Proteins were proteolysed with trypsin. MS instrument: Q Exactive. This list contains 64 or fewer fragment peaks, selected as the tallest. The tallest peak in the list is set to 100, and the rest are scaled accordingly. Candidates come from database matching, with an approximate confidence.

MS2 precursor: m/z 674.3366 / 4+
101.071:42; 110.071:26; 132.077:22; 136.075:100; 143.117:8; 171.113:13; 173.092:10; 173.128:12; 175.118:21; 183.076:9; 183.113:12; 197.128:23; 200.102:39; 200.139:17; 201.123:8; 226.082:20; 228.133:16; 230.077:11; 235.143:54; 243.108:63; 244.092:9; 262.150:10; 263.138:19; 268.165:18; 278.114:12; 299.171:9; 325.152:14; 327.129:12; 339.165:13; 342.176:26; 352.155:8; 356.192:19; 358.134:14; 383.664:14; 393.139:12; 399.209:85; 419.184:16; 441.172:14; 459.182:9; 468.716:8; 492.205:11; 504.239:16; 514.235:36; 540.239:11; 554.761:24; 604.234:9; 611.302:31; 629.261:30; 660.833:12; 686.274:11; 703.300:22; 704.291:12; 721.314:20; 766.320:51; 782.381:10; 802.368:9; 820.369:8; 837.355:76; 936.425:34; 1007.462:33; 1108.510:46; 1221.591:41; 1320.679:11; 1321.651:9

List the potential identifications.
VYNDQTVAQINQVLTAVAHDDHSR
Estimated confidence: confident, 99%

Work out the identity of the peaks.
{"136.075": "imm Y", "399.209": "y3+", "837.355": "y7+", "243.108": "int(NQ)", "235.143": "a2+", "766.320": "y6+", "1108.510": "y10+", "101.071": "imm Q", "1221.591": "y11+", "200.102": "int(AQ)", "514.235": "y4+", "936.425": "y8+", "1007.462": "y9+", "611.302": "y11++", "629.261": "y5+", "110.071": "imm H", "342.176": "int(NQV)", "554.761": "y10++", "703.300": "b6-H2O+", "175.118": "y1+", "721.314": "b6+", "263.138": "b2+", "356.192": "int(QIN)", "200.139": "int(IN-CO)", "419.184": "y7++", "504.239": "y9++", "228.133": "int(IN)", "383.664": "y6++", "358.134": "int(NDQ)", "171.113": "int(VA)", "393.139": "int(YND)", "183.113": "int(TV-H2O)", "704.291": "b6-NH3+", "660.833": "y12++", "278.114": "int(YN)", "173.128": "int(TV-CO)", "492.205": "b4+", "230.077": "int(ND)", "262.150": "y2+", "173.092": "int(TA)", "244.092": "int(DQ)", "299.171": "int(VAQ)", "802.368": "b7-H2O+", "459.182": "int(NDQT)", "143.117": "int(VA-CO)", "468.716": "y8++", "201.123": "int(TV)"}

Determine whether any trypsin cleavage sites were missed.
Count: 0.

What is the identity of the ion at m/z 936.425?
The m/z 936.425 peak is y8+, meaning the last 8 residues (VAHDDHSR), charge 1+.